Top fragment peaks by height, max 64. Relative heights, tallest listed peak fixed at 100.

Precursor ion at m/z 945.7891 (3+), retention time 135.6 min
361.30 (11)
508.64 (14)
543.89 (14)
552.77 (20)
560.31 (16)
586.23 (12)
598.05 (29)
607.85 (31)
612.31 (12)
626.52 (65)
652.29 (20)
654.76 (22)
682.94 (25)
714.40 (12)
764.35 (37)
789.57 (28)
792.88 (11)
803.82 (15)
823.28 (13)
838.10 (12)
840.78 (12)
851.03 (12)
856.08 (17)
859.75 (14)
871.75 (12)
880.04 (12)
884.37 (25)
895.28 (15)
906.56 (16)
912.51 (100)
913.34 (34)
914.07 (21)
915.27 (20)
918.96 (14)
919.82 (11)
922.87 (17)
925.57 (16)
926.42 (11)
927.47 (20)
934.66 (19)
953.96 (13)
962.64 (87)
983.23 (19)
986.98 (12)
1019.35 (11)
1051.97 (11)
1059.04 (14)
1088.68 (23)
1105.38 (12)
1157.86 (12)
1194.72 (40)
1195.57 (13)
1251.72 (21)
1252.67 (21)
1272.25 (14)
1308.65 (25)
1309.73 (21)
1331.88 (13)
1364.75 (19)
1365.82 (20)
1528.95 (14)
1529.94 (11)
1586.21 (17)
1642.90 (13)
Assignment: (+229.16)-NAGNQQFDFLYGGPNAPYYQWR
Confidence: 99%
Next best: none
Precursor mass error: +1.8 ppm; Intensity explained: 46%; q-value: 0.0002; Protein: Calcium homeostasis endoplasmic reticulum protein (PAPYR_3486, A0ABQ8USE0); Measured neutral mass: 2834.345 Da; Order not fixed by the main ion series: N1-N4, Q6-L10, P14-A16, P17-Y18, Y19-Q20, W21-R22
Peak annotations: {"361.30": "y2", "652.29": "y4", "912.51": "y6", "1194.72": "y9", "598.05": "y9²⁺", "1308.65": "y11", "654.76": "y11²⁺", "586.23": "b4", "714.40": "b5", "1364.75": "b10", "764.35": "b11²⁺", "962.64": "b16²⁺", "626.52": "y10²⁺ or b9²⁺", "792.88": "y13²⁺ or b12²⁺", "1251.72": "y10 or b9", "913.34": "y6 13C", "1195.57": "y9 13C", "1309.73": "y11 13C", "1365.82": "b10 13C"}

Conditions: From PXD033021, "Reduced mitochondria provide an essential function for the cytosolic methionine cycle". The sample was prepared from Paratrimastix pyriformis. Sample details: material: cells; tmt channels: differential centrifugation subcellular fractions (LOPIT). Digestion protease: trypsin. The peptide ions were fragmented by CID; the mass spectrometer was Orbitrap Fusion. Fragments were measured at unit resolution, so match them within 0.5 m/z.